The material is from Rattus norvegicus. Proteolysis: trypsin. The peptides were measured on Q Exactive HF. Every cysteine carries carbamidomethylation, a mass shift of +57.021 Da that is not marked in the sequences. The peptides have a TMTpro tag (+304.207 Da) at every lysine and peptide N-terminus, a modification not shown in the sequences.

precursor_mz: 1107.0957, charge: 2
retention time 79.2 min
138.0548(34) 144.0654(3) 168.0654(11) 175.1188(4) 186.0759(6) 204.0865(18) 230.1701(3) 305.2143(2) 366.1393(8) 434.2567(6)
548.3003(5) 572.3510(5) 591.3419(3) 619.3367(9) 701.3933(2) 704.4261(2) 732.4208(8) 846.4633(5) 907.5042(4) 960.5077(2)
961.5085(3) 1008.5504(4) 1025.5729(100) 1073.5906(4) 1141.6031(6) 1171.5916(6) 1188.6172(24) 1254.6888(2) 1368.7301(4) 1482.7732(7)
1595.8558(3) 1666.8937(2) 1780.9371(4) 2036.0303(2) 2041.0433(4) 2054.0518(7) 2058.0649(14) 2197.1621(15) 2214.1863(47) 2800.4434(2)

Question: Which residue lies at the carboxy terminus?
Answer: R (arginine).

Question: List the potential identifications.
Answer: ENALNNLDPNIELNVAR
Conf.: 99%

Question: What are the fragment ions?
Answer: 175.1188 y(1), 305.2143 whole tag, 434.2567 b(1), 548.3003 b(2), 572.3510 y(5), 591.3419 a(3), 619.3367 b(3), 701.3933 y(6), 704.4261 a(4), 732.4208 b(4), 846.4633 b(5), 960.5077 b(6), 1008.5504 y(9)-NH3, 1025.5729 y(9), 1073.5906 b(7), 1171.5916 b(8)-NH3, 1188.6172 b(8)

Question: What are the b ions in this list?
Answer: b1, b2, b3, b4, b5, b6, b7 and b8.

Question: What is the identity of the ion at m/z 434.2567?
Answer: m/z 434.2567 = b(1); the first residue (E), charge 1+.

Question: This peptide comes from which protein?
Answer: Dystrobrevin, alpha (Dtna, A0A8I6AQU5), residues 64 to 80.